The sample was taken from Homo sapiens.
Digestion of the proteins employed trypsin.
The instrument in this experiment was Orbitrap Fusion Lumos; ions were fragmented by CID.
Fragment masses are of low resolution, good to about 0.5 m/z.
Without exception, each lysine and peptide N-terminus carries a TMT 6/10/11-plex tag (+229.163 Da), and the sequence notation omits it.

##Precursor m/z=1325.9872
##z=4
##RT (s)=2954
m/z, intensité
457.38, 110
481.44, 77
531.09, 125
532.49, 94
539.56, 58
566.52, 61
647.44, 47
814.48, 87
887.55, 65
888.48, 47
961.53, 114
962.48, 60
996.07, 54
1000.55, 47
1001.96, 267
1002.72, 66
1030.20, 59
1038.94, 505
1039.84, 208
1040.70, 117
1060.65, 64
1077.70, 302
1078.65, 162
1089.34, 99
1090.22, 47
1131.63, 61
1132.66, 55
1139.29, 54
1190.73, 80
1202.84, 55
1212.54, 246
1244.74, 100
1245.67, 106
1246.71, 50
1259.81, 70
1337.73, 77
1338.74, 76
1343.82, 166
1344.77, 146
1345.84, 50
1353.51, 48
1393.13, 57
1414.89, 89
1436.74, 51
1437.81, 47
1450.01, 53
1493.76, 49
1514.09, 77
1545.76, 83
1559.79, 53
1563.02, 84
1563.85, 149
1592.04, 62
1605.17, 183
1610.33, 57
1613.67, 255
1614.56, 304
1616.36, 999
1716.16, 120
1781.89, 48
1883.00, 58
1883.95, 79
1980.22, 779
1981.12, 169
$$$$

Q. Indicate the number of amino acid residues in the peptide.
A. It has 40 residues.

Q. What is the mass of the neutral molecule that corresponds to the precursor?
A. 5299.920 Da, which is the difference m/z − 1.00728 multiplied by 4.

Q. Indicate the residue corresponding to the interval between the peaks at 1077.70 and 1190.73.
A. Observed 113.03, residue mass 113.08, matched to leucine or isoleucine (L/I).

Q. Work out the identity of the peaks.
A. 532.49 [y2]; 647.44 [y3]; 1077.70 [y7]; 539.56 [y7++]; 1190.73 [y8]; 1337.73 [y9]; 1436.74 [y10]; 1038.94 [y16++]; 1089.34 [y17++]; 1202.84 [y19++]; 1001.96 [y22+++]; 1414.89 [y33+++]; 457.38 [b2]; 814.48 [b5]; 961.53 [b6]; 531.09 [b7++]; 1131.63 [b8]; 1244.74 [b9]; 1343.82 [b10]; 1563.02 [b23++]; 1613.67 [b24++]; 1078.65 [y7 isotope]; 1132.66 [b8 isotope]; 1338.74 [y9 isotope]; 1344.77 [b10 isotope]

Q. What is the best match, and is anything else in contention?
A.
* NIPPYFVALVPQEEELDDQKIQVTPPGFQLVFLPFADDKR - 0.99

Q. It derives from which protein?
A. X-ray repair cross-complementing protein 6 (XRCC6, P12956), residues 405 to 444.